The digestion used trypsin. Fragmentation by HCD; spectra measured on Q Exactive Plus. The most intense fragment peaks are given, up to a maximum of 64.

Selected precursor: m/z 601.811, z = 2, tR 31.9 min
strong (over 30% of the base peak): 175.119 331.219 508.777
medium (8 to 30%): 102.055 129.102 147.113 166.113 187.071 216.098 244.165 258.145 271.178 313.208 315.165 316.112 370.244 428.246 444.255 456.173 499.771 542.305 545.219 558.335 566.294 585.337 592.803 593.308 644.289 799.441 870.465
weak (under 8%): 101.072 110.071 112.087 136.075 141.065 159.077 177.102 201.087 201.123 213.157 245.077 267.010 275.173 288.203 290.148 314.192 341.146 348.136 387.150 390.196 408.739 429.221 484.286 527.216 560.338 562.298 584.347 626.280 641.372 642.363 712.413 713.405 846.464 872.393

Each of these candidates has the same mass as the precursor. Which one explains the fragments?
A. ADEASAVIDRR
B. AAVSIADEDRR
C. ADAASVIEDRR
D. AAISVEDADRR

ADEASAVIDRR (A). b and y ions matched: 12 for A, 4 for B, 6 for C and 4 for D.

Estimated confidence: confident
Peak annotations: imm E (102.055), imm R-NH3 (112.087), a2 (159.077), y1 (175.119), b2 (187.071), internal EA (201.087), internal VI (213.157), internal DE (245.077), internal SAV (258.145), y2-H2O (313.208), y2-NH3 (314.192), b3 (316.112), y2 (331.219), b4 (387.150), y7++ (408.739), y3-NH3 (429.221), y8++ (444.255), b5-H2O (456.173), internal VIDR (484.286), y9-H2O++ (499.771), y9++ (508.777), y4-NH3 (542.305), b6 (545.219), y10++ (566.294), prec-H2O++ (592.803), prec-H2O++ isotope (593.308), b7-H2O (626.280), y5-NH3 (641.372), b7 (644.289), y6-NH3 (712.413), y7-NH3 (799.441), b9 (872.393)